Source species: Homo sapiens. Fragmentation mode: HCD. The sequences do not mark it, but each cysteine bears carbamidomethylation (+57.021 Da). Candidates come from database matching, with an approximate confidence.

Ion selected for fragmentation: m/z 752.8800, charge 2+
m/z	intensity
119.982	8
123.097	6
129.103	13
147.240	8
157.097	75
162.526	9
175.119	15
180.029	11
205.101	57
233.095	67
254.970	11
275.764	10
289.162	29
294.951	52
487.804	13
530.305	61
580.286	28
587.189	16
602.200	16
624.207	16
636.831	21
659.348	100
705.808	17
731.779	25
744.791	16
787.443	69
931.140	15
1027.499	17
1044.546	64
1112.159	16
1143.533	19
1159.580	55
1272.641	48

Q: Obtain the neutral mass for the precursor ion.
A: 1503.745 Da, from (m/z − 1.00728) × 2.

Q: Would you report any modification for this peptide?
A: No modification to report.

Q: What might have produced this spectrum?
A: TMLDEQKEQLNR
Confidence: 90%

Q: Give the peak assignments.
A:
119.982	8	?
123.097	6	?
129.103	13	?
147.240	8	?
157.097	75	?
162.526	9	?
175.119	15	y1
180.029	11	?
205.101	57	a2
233.095	67	b2
254.970	11	?
275.764	10	?
289.162	29	y2
294.951	52	?
487.804	13	?
530.305	61	y4
580.286	28	y9++
587.189	16	?
602.200	16	?
624.207	16	?
636.831	21	y10++
659.348	100	y5
705.808	17	?
731.779	25	?
744.791	16	?
787.443	69	y6
931.140	15	?
1027.499	17	?
1044.546	64	y8
1112.159	16	?
1143.533	19	?
1159.580	55	y9
1272.641	48	?